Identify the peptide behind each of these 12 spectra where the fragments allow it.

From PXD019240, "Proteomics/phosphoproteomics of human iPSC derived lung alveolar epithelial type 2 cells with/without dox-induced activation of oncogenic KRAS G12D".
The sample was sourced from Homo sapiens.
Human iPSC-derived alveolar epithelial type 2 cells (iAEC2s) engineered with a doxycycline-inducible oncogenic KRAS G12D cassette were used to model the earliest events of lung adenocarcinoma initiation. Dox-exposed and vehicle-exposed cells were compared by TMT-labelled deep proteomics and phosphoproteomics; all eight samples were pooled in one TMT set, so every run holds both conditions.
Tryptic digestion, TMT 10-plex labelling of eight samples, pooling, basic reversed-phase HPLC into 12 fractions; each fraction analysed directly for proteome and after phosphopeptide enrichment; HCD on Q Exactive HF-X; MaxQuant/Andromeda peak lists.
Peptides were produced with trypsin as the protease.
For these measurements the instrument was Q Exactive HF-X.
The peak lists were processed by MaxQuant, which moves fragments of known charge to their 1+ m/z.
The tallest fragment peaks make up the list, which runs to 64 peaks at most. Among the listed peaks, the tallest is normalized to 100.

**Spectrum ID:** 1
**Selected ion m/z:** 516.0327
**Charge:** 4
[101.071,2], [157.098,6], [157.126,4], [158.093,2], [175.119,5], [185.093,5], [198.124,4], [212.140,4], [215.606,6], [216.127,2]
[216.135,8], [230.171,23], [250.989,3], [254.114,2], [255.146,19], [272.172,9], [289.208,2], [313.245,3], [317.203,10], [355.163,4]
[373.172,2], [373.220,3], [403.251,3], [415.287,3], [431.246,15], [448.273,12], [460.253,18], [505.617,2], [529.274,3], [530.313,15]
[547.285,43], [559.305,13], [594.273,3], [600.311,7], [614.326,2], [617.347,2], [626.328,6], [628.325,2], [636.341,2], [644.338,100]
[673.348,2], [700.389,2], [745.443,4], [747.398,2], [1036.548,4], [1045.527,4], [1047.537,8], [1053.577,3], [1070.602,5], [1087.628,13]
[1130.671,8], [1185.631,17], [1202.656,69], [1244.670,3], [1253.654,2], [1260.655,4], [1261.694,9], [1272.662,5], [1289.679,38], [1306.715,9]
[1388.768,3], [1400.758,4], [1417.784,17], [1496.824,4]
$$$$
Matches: {"SNQNGK[TMT6plex]DSK[TMT6plex]PSSTPR": "90%"}
Interpreted peaks: 101.07 = Imm-Q | 157.10 = internal PS-CO | 158.09 = y1-NH3 | 175.12 = y1 | 185.09 = internal PS | 230.17 = intact tag | 255.15 = y2-NH3 | 272.17 = y2 | 373.17 = internal PSST | 373.22 = y3 | 415.29 = internal GK[TMT6plex] | 460.25 = y4 | 505.62 = b10³⁺ | 529.27 = y5-H2O | 530.31 = internal GK[TMT6plex]D | 547.29 = y5 | 617.35 = internal GK[TMT6plex]DS | 626.33 = y6-H2O | 644.34 = y6 | 700.39 = b9-H2O²⁺ | 1400.76 = b9-NH3 | 1417.78 = b9 | 1496.82 = b10-H2O

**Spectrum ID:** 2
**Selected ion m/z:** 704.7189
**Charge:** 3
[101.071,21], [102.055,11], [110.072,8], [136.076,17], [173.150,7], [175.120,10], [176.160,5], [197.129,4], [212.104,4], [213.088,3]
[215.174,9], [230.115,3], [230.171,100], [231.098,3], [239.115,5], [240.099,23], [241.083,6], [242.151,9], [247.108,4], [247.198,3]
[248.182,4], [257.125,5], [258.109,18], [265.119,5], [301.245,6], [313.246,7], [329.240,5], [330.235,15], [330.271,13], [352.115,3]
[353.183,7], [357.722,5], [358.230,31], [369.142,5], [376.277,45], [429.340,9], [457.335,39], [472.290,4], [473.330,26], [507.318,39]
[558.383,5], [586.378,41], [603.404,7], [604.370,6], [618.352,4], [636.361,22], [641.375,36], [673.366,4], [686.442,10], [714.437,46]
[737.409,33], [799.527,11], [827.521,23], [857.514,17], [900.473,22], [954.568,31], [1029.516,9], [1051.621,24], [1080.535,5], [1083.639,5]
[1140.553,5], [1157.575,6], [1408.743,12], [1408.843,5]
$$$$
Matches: {"K[TMT6plex]VEQLQQEYTEMK[TMT6plex]": "99%"}
Interpreted peaks: 101.07 = Imm-Q | 102.06 = Imm-E | 136.08 = Imm-Y | 213.09 = internal TE-H2O | 230.12 = internal EQ-CO | 230.17 = intact tag | 231.10 = internal TE | 240.10 = internal EQ-H2O | 242.15 = internal QL | 247.11 = internal YT-H2O | 257.13 = internal QQ | 258.11 = internal EQ | 265.12 = internal YT | 330.27 = a1 | 357.72 = b4²⁺ | 376.28 = y1 | 429.34 = a2 | 457.34 = b2 | 507.32 = y2 | 558.38 = a3 | 586.38 = b3 | 618.35 = y3-H2O | 636.36 = y3 | 686.44 = a4 | 714.44 = b4 | 737.41 = y4 | 799.53 = a5 | 827.52 = b5 | 900.47 = y5 | 1029.52 = y6 | 1083.64 = b7 | 1140.55 = y7-NH3 | 1157.58 = y7

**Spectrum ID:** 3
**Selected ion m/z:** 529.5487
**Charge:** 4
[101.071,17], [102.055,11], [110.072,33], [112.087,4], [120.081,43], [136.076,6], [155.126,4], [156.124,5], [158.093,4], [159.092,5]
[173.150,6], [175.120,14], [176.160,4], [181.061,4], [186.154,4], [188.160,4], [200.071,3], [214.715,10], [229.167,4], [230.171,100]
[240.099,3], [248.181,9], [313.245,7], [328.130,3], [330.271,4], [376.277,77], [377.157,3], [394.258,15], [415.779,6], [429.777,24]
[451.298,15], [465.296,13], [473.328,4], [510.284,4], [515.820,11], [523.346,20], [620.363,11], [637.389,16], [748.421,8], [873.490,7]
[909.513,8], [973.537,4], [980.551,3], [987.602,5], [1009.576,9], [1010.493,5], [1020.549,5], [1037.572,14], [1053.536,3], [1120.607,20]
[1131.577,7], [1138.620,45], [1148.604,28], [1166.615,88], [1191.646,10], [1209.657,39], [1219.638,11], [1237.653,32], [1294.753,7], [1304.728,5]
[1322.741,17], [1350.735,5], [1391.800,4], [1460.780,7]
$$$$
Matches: {"EQHK[TMT6plex]REEAIQNFK[TMT6plex]": "99%"}
Interpreted peaks: 101.07 = Imm-Q | 102.06 = a1 | 110.07 = Imm-H | 112.09 = Imm-R-NH3 | 120.08 = Imm-F | 230.17 = intact tag | 240.10 = b2-H2O | 376.28 = y1 | 377.16 = b3-H2O | 510.28 = b6-H2O²⁺ | 523.35 = y2 | 620.36 = y3-NH3 | 637.39 = y3 | 748.42 = y4-NH3 | 1009.58 = a6 | 1020.55 = b6-NH3 | 1037.57 = b6 | 1138.62 = a7 | 1148.60 = b7-H2O | 1166.62 = b7 | 1209.66 = a8 | 1219.64 = b8-H2O | 1237.65 = b8 | 1322.74 = a9 | 1350.74 = b9 | 1460.78 = b10-H2O

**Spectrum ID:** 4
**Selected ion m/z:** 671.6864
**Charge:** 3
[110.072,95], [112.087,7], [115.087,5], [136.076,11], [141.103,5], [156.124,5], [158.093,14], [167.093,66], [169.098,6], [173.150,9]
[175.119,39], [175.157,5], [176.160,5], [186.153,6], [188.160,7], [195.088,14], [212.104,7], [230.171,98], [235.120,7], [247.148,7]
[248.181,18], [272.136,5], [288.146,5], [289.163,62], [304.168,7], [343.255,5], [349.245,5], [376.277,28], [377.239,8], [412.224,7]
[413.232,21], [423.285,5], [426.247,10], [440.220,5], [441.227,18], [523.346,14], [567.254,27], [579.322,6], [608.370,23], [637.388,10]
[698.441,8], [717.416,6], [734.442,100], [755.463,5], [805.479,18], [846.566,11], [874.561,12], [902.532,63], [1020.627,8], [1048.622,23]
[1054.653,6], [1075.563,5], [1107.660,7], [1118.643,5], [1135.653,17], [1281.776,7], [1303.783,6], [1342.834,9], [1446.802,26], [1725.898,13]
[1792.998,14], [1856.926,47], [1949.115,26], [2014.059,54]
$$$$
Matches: {"[TMT6plex]-FQK[TMT6plex]GESPVDYDGGR": "80%"}
Interpreted peaks: 112.09 = Imm-R-NH3 | 136.08 = Imm-Y | 158.09 = y1-NH3 | 175.12 = y1 | 230.17 = intact tag | 272.14 = y3-NH3 | 289.16 = y3 | 349.25 = a1 | 377.24 = b1 | 567.25 = y5 | 1020.63 = a5 | 1048.62 = b5 | 1107.66 = a6 | 1135.65 = b6 | 1446.80 = b9

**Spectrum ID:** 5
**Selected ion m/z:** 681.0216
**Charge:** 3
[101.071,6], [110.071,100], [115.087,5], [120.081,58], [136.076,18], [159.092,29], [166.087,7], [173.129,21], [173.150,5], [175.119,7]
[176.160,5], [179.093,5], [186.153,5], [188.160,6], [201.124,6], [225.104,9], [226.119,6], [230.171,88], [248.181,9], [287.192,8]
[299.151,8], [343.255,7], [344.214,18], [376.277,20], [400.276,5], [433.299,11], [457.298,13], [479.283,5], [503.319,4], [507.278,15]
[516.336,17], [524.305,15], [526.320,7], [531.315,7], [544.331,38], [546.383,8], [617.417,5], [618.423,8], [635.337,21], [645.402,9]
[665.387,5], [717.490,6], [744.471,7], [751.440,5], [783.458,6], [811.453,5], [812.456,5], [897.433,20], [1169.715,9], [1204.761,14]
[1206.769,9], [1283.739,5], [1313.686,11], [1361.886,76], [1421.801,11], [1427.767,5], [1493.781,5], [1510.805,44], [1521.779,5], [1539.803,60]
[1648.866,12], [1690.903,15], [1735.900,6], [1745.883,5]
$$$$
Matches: {"[TMT6plex]-NYQFDFLRPQHSLF": "60%"}
Interpreted peaks: 101.07 = Imm-Q | 110.07 = Imm-H | 120.08 = Imm-F | 136.08 = Imm-Y | 166.09 = y1 | 230.17 = intact tag | 344.21 = b1 | 479.28 = a2 | 507.28 = b2 | 635.34 = b3 | 897.43 = b5 | 1313.69 = b8 | 1521.78 = b10-NH3

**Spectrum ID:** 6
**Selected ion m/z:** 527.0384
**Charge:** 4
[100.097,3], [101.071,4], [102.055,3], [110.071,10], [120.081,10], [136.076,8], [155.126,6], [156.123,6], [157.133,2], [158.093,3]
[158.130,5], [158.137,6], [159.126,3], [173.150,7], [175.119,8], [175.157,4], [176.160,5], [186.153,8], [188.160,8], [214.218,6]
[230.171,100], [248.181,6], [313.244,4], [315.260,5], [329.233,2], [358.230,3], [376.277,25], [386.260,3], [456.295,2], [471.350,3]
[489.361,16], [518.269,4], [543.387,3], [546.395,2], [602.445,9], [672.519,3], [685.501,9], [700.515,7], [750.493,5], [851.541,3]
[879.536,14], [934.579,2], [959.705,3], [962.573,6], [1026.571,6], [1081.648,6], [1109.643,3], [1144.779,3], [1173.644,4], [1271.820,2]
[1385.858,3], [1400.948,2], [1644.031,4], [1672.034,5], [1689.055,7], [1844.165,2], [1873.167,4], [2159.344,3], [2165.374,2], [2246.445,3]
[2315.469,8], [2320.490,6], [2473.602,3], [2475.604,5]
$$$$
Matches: {"[TMT6plex]-K[TMT6plex]YEM[Oxidation]FAQTLQQSR via the M+1 peak": "70%"}
Interpreted peaks: 101.07 = Imm-Q | 102.06 = Imm-E | 120.08 = Imm-F | 136.08 = Imm-Y | 158.09 = y1-NH3 | 175.12 = y1 | 230.17 = intact tag | 518.27 = y4 | 750.49 = b2 | 851.54 = a3 | 879.54 = b3 | 962.57 = b4-CH4SO | 1026.57 = b4 | 1109.64 = b5-CH4SO | 1173.64 = b5

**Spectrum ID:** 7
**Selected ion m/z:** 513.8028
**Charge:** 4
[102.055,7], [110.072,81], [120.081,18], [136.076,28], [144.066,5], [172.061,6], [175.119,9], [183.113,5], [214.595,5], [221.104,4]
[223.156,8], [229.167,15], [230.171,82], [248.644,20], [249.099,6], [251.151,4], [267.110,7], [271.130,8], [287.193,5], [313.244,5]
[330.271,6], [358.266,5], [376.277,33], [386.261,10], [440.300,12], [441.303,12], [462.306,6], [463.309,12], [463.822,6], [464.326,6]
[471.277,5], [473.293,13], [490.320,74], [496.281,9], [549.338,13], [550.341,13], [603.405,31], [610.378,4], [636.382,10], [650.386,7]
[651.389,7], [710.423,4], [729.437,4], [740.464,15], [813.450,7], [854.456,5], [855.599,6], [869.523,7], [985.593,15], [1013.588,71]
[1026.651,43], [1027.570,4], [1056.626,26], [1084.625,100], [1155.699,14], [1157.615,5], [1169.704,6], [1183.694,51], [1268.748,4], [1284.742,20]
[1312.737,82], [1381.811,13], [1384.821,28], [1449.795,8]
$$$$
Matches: {"[TMT6plex]-INSQIK[Succinyl]IDAHLNK[TMT6plex]": "35%"}
Interpreted peaks: 110.07 = Imm-H | 230.17 = intact tag | 358.27 = y1-H2O | 376.28 = y1 | 473.29 = y2-NH3 | 490.32 = y2 | 603.41 = y3 | 740.46 = y4 | 985.59 = a6 | 1013.59 = b6 | 1284.74 = a9 | 1312.74 = b9 | 1449.80 = b10

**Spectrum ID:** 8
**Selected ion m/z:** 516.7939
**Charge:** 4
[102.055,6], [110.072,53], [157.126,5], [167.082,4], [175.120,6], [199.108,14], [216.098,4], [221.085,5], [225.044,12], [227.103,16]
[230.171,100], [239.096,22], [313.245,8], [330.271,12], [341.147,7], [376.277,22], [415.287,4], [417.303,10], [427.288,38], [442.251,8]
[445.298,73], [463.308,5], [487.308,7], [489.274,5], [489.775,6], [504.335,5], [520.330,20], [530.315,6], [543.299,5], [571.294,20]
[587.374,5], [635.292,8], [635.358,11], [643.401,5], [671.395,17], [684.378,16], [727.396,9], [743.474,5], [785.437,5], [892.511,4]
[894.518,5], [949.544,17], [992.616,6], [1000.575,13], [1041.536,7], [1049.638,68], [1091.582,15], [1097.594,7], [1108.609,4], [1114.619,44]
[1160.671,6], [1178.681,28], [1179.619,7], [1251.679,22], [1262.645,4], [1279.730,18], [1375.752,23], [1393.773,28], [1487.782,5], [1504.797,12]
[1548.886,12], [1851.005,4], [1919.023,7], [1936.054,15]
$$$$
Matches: {"K[TMT6plex]SPENTEGK[TMT6plex]DGSK[TMT6plex]": "60%", "[TMT6plex]-KSPENTEGK[TMT6plex]DGSK[TMT6plex]": "35%"}
Interpreted peaks, taking the likeliest candidate: 102.06 = Imm-E | 199.11 = internal PE-CO | 216.10 = internal NT | 227.10 = internal PE | 230.17 = intact tag | 330.27 = a1 | 341.15 = internal PEN | 376.28 = y1 | 415.29 = internal GK[TMT6plex] | 417.30 = a2 | 427.29 = b2-H2O | 445.30 = b2 | 463.31 = y2 | 520.33 = y3 | 530.32 = internal GK[TMT6plex]D | 635.36 = y4 | 643.40 = a4 | 671.40 = b4 | 785.44 = b5 | 992.62 = y5 | 1049.64 = y6 | 1160.67 = y7-H2O | 1178.68 = y7 | 1279.73 = y8 | 1375.75 = y9-H2O | 1393.77 = y9 | 1504.80 = y10-H2O

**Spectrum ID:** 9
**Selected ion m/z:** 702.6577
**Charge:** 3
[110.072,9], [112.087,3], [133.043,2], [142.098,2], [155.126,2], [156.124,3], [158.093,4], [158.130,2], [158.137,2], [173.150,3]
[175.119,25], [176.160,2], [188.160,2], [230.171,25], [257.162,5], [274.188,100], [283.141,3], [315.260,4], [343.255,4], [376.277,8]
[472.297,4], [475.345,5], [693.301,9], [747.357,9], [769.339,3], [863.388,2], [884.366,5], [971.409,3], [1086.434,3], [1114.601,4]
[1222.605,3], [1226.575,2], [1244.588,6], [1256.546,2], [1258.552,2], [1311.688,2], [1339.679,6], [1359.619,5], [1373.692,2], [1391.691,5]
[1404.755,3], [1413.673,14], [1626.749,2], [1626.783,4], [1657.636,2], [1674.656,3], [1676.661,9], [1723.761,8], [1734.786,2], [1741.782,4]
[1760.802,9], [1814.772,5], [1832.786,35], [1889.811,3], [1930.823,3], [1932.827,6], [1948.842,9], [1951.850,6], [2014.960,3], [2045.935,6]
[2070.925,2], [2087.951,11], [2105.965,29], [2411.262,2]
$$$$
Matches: {"[TMT6plex]-IEC[Carbamidomethyl]DDK[TMT6plex]GDGSC[Carbamidomethyl]DVR + a sodium ion in place of a proton (+21.982 Da) (site open)": "90%"}
Interpreted peaks: 112.09 = Imm-R-NH3 | 133.04 = Imm-C(cam) | 158.09 = y1-NH3 | 175.12 = y1 | 230.17 = intact tag | 257.16 = y2-NH3 | 274.19 = y2 | 315.26 = a1 | 343.26 = b1 | 472.30 = b2 | 693.30 = y6 | 747.36 = b4 | 884.37 = b5 | 1222.61 = y9 | 1359.62 = y10 | 1413.67 = b8 | 1814.77 = b12-H2O | 1832.79 = b12 | 2105.97 = p

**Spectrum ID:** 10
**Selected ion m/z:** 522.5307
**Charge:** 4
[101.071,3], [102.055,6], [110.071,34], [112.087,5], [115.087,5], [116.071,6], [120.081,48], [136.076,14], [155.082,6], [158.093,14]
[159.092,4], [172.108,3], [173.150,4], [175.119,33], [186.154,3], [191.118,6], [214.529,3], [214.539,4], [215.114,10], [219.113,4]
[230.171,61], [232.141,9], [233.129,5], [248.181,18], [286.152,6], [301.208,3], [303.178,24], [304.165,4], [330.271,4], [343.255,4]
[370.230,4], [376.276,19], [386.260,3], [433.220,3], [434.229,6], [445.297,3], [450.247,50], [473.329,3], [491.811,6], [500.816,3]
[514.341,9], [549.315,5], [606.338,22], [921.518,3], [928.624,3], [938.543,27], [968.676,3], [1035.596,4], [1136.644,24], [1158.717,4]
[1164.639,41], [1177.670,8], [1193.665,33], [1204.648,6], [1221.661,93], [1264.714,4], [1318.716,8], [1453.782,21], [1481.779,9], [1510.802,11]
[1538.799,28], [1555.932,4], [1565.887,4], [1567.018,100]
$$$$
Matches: {"GRK[TMT6plex]FYGPEGPYGVFAGR": "99%"}
Interpreted peaks: 102.06 = Imm-E | 112.09 = Imm-R-NH3 | 120.08 = Imm-F | 136.08 = Imm-Y | 155.08 = internal GP | 158.09 = y1-NH3 | 175.12 = y1 | 191.12 = internal FA-CO | 215.11 = y2-NH3 | 219.11 = internal FA | 230.17 = intact tag | 232.14 = y2 | 286.15 = y3-NH3 | 303.18 = y3 | 304.17 = internal GVF | 433.22 = y4-NH3 | 450.25 = y4 | 549.32 = y5 | 606.34 = y6 | 921.52 = b6-NH3 | 938.54 = b6 | 1035.60 = b7 | 1136.64 = a8 | 1164.64 = b8 | 1193.67 = a9 | 1221.66 = b9 | 1318.72 = b10 | 1453.78 = a11 | 1481.78 = b11 | 1510.80 = a12 | 1538.80 = b12

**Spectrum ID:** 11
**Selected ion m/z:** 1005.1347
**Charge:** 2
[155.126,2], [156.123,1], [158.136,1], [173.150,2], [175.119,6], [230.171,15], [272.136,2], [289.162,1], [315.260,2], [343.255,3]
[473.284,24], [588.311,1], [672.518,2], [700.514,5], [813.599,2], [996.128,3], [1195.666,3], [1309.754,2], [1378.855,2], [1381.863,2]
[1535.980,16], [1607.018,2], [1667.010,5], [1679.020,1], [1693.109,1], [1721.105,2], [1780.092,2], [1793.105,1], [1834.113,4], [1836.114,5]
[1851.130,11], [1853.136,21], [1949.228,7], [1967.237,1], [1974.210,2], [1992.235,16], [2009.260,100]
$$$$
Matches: {"[TMT6plex]-LK[TMT6plex]ISYK[TMT6plex]DAINR via the M+1 peak": "99%"}
Interpreted peaks: 175.12 = y1 | 230.17 = intact tag | 272.14 = y2-NH3 | 289.16 = y2 | 315.26 = a1 | 343.26 = b1 | 473.28 = y4 | 588.31 = y5 | 672.52 = a2 | 700.51 = b2 | 813.60 = b3 | 996.13 = p-NH3²⁺ | 1195.67 = y8 | 1535.98 = b7 | 1607.02 = b8

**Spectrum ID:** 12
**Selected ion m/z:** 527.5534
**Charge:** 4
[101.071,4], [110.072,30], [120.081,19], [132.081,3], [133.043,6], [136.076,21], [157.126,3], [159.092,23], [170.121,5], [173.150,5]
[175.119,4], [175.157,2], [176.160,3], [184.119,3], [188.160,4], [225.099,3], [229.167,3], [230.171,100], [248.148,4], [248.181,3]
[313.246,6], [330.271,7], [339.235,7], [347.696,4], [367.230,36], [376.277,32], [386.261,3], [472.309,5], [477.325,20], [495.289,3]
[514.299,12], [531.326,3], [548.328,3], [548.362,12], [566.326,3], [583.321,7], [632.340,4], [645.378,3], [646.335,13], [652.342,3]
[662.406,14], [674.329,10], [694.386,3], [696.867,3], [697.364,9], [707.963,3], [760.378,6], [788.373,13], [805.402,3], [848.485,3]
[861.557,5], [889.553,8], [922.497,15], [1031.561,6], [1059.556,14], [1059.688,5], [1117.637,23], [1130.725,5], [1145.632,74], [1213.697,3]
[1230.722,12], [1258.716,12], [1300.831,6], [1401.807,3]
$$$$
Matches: {"[TMT6plex]-HFC[Carbamidomethyl]NK[TMT6plex]LWNATK[TMT6plex] via the M+1 peak": "99%"}
Interpreted peaks: 110.07 = Imm-H | 120.08 = Imm-F | 133.04 = Imm-C(cam) | 159.09 = Imm-W | 184.12 = b1²⁺ | 230.17 = intact tag | 339.24 = a1 | 367.23 = b1 | 376.28 = y1 | 472.31 = internal NK[TMT6plex] | 477.33 = y2 | 514.30 = b2 | 548.36 = y3 | 632.34 = internal C[Carbamidomethyl]NK[TMT6plex] | 645.38 = y4-NH3 | 646.34 = a3 | 662.41 = y4 | 674.33 = b3 | 760.38 = a4 | 788.37 = b4 | 848.49 = y5 | 1117.64 = a5 | 1145.63 = b5 | 1230.72 = a6 | 1258.72 = b6